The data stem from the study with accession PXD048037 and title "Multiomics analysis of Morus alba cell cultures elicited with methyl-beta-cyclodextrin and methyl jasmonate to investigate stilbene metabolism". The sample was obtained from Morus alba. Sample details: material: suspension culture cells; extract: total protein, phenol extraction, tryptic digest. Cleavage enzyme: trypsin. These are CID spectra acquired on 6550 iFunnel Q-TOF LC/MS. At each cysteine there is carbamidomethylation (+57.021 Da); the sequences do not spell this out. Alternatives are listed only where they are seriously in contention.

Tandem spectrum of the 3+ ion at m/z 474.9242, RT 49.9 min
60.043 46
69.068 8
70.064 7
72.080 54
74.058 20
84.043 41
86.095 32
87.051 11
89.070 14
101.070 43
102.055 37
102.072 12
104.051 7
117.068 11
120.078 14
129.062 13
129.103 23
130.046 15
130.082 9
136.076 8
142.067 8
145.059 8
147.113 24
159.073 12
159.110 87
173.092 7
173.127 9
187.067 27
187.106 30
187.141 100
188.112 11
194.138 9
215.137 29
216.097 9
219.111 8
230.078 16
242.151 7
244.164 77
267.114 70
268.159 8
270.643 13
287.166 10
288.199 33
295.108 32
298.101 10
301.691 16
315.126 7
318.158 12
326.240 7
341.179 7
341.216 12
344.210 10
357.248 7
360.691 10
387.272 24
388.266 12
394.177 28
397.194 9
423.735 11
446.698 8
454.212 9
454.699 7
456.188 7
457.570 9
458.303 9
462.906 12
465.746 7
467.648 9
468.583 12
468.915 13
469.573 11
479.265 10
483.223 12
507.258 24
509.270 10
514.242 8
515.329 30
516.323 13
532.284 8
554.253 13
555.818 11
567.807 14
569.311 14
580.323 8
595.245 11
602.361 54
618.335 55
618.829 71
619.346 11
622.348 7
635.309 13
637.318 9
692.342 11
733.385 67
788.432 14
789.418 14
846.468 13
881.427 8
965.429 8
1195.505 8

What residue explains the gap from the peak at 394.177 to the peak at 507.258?
The step is 113.081; leucine or isoleucine (L/I) has residue mass 113.084 and matches it.

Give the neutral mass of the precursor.
1421.751 Da, obtained as 3 × (m/z − 1.00728).

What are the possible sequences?
YMVIQGESGAVIR (90%)

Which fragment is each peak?
72.080: Imm-V
84.043: Imm-E-H2O
86.095: Imm-L/I
101.070: Imm-Q
102.055: Imm-E
104.051: Imm-M
136.076: Imm-Y
194.138: y3^2+
216.097: int. SGA
267.114: a2
288.199: y2
295.108: b2
315.126: int. QGE
341.216: int. VIQ
387.272: y3
394.177: b3
458.303: y4
468.915: parent-H2O^3+
479.265: a4
507.258: b4
515.329: y5
555.818: y11-H2O^2+
602.361: y6
635.309: b5
692.342: b6
788.432: y8
965.429: b9

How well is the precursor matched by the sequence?
Error in ppm: +12.0 (calculated m/z 474.9185).